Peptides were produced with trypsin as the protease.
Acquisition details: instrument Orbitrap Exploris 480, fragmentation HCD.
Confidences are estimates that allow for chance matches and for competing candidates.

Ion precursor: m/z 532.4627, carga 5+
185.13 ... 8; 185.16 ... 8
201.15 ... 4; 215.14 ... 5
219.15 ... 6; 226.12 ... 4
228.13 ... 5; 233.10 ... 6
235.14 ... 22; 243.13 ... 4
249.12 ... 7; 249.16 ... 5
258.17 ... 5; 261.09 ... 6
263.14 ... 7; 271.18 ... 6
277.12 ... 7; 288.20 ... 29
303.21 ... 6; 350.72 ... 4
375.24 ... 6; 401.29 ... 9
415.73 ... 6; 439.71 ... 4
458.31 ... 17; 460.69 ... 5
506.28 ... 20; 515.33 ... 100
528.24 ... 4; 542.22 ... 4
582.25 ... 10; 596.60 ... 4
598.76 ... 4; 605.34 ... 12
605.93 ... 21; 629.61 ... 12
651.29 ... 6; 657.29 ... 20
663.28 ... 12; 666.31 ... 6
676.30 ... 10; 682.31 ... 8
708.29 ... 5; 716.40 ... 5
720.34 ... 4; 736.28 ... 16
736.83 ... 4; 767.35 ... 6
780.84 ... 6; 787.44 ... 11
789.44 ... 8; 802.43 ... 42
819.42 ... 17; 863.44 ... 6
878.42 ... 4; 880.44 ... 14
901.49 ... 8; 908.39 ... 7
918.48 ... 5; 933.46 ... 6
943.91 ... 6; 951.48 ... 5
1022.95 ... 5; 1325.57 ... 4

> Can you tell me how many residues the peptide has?
The peptide is 25 residues long.

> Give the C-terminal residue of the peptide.
R (arginine).

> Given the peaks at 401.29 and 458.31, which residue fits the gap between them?
The gap amounts to 57.02; the matching residue is glycine (G) at residue mass 57.02.

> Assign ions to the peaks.
288.20 (y2) | 401.29 (y3) | 201.15 (y3^2) | 458.31 (y4) | 515.33 (y5) | 258.17 (y5^2) | 261.09 (b2) | 736.28 (b6) | 460.69 (b8^2) | 542.22 (b9^2) | 598.76 (b10^2) | 1325.57 (b11) | 663.28 (b11^2) | 582.25 (b15^3) | 908.39 (b16^2) | 605.93 (b16^3) | 943.91 (b17^2) | 629.61 (b17^3) | 1022.95 (b19^2) | 682.31 (b19^3) | 271.18 (y2-17) | 233.10 (a2) | 708.29 (a6) | 215.14 (internal IE-28) | 228.13 (internal GGI) | 243.13 (internal IE)

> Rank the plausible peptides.
MESHNHPSYIEPHQGAATGVGGILR (99%)

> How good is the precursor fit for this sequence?
Theoretical m/z = 532.4626, thus error = +0.1 ppm.